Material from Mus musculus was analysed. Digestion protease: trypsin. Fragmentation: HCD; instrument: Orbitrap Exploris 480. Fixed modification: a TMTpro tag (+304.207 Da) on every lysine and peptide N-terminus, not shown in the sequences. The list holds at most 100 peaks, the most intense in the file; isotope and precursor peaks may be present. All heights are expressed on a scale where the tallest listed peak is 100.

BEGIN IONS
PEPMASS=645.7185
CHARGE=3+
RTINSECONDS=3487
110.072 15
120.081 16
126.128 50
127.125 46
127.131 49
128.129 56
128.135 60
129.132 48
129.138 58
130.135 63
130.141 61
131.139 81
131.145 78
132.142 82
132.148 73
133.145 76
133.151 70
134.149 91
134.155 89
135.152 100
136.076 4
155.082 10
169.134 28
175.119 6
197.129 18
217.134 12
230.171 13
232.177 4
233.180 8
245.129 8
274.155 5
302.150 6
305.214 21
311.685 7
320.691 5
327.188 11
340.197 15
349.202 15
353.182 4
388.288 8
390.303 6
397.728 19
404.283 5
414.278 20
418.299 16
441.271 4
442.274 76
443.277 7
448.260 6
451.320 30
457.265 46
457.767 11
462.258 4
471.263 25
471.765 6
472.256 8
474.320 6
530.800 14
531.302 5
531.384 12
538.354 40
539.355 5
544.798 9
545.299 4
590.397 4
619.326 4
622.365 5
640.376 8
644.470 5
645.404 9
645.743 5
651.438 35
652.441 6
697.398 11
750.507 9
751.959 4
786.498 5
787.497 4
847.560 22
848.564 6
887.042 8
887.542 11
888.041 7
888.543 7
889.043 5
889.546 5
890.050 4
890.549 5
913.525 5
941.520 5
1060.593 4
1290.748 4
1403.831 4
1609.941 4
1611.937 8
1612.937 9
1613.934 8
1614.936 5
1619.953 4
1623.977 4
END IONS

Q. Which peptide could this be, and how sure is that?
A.
1. HPTGPFFPVLSK - confident

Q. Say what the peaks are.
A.
tag reporter	135.152
tag reporter	134.149
tag reporter	134.155
tag reporter	132.142
tag reporter	131.139
tag reporter	131.145
tag reporter	133.145
b1	442.274
tag reporter	132.148
tag reporter	133.151
tag reporter	130.135
tag reporter	130.141
tag reporter	128.135
tag reporter	129.138
tag reporter	128.129
tag reporter	126.128
tag reporter	127.131
tag reporter	129.132
tag reporter	127.125
y2	538.354
y3	651.438
y1	451.320
internal-PV-CO	169.134
b6++	471.263
y5	847.560
whole tag	305.214
a1	414.278
b5++	397.728
internal-PV	197.129
imm F	120.081
b4-H2O++	340.197
b4++	349.202
imm H	110.072
internal-PF-CO	217.134
b4	697.398
internal-GP	155.082
y4	750.507
b7++	544.798
b3	640.376
internal-PF	245.129
b3-H2O++	311.685
b1 isotope	443.277
b6++ isotope	471.765
y5 isotope	848.564
internal-GPF	302.150
y3 isotope	652.441
b3++	320.691
y2 isotope	539.355
a6	913.525
b3-H2O	622.365
b6	941.520
b7++ isotope	545.299
b6-H2O++	462.258
internal-PTGP	353.182

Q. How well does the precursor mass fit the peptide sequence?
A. The m/z should be 645.7164 in theory, so the error is +3.2 ppm.

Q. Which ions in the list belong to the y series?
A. y1, y2, y3, y4 and y5.

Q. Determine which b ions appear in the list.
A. b1, b3, b4, b5, b6 and b7.

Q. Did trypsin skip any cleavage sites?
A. Zero.